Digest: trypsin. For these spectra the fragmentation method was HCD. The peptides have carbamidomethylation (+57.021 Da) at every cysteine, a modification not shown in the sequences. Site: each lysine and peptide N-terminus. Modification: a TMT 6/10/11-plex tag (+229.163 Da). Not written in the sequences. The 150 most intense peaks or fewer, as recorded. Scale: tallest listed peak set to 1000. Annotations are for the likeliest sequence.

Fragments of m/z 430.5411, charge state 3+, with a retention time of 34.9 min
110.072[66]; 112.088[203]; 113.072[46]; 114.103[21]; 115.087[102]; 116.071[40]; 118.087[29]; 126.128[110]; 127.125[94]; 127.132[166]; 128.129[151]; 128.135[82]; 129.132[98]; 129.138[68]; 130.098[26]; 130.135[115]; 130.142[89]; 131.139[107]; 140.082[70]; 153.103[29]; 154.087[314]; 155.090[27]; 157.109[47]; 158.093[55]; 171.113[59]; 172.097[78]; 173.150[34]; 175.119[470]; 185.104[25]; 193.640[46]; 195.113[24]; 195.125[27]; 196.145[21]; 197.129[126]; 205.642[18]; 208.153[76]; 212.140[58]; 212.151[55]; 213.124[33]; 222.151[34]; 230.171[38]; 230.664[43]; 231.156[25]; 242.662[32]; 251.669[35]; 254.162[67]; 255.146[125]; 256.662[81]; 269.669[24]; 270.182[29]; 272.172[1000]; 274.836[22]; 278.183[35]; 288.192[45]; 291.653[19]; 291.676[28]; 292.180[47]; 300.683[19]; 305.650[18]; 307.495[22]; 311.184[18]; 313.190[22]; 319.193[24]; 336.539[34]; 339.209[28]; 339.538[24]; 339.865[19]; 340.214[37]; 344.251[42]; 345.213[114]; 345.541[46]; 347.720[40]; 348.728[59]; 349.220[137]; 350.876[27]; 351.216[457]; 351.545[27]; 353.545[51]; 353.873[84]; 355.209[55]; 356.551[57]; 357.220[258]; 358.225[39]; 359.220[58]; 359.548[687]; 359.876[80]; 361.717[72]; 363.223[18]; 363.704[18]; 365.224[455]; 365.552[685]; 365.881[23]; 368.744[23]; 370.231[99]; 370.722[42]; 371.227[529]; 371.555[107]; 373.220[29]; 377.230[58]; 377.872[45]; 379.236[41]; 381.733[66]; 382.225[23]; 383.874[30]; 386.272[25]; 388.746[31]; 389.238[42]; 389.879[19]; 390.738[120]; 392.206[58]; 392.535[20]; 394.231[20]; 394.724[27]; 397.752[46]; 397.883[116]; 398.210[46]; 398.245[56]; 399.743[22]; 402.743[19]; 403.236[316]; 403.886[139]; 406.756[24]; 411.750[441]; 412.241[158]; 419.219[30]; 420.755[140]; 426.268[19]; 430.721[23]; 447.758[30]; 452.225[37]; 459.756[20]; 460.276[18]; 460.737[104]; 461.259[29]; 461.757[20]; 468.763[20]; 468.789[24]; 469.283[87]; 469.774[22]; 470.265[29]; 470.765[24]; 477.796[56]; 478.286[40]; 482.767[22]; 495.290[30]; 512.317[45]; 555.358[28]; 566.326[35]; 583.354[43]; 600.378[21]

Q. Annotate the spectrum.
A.
112.088,imm R-NH3
126.128,tag reporter
127.125,tag reporter
127.132,tag reporter
128.129,tag reporter
128.135,tag reporter
129.132,tag reporter
129.138,tag reporter
130.135,tag reporter
130.142,tag reporter
131.139,tag reporter
157.109,y(1)-H2O+
158.093,y(1)-NH3+
175.119,y(1)+
193.640,b(1)++
222.151,b(2)++
230.171,whole tag
254.162,y(2)-H2O+
255.146,y(2)-NH3+
256.662,b(3)-H3PO4++
272.172,y(2)+
291.676,y(5)-H3PO4++
292.180,b(4)-H3PO4++
305.650,b(3)++
355.209,y(3)-H3PO4+
370.231,b(5)-H3PO4++
386.272,b(1)+
397.883,prec-H3PO4+++
419.219,b(5)++
426.268,b(2)-NH3+
460.737,b(6)-H3PO4++
512.317,b(3)-H3PO4+
583.354,b(4)-H3PO4+

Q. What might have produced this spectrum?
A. RGS[Phospho]ART[Phospho]PR
P(correct): 0.99

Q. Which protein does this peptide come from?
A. Dihydropyrimidinase-related protein 1 (Crmp1, Q6P1J1), residues 58 to 65.

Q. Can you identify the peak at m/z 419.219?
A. m/z 419.219, ion b(5)++, the first 5 residues (RGSAR), charge 2+.